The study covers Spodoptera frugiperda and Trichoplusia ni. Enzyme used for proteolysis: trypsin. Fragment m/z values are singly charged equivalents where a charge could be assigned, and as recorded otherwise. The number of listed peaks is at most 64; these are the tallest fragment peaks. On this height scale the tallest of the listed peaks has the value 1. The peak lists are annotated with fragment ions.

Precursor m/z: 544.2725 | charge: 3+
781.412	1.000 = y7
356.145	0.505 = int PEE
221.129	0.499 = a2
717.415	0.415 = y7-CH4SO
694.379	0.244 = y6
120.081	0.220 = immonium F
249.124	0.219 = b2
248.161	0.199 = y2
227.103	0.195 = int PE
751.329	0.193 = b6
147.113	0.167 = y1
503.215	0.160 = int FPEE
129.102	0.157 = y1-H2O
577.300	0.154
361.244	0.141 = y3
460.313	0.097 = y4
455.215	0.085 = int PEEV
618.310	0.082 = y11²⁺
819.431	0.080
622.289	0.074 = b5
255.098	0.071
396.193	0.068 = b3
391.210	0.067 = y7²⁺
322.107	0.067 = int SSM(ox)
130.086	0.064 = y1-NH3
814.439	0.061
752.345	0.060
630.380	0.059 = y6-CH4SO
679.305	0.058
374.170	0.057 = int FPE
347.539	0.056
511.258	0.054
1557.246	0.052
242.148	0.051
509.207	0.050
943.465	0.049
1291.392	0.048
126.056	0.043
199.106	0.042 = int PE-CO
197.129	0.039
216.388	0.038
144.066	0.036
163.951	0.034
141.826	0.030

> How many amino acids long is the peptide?
Peptide length = 14 residues.

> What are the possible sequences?
TFFPEEVSSM(ox)VLTK, probability 99%